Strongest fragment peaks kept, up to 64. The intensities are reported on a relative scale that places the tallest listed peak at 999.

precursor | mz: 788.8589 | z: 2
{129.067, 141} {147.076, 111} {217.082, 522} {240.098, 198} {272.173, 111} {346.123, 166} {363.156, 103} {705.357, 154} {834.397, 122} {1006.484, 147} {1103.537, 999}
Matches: {"TDEQPTAESSSTAPR": "confident, 99%"}
Explained intensity: 80%; Precursor neutral mass: 1575.703 Da; Order taken from the database: T1-D2, T6-A7, S9-A13, P14-R15
Explained peaks:
| m/z | ion |
|---|---|
| 272.173 | y2 +PR |
| 705.357 | y7 |
| 834.397 | y8 +E |
| 1006.484 | y10 +TA |
| 1103.537 | y11 +P |
| 217.082 | b2 +TD |
| 346.123 | b3 +E |

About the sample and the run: Species sampled: Microbacterium sp. LEw-1055. Proteins separated by SDS-PAGE, bands sliced and digested with trypsin; peptides analysed by nanoLC-MS/MS on a Q Exactive HF with a 180-min gradient. The sample: strain: Viu22. Protease used: trypsin. Acquired on Q Exactive HF.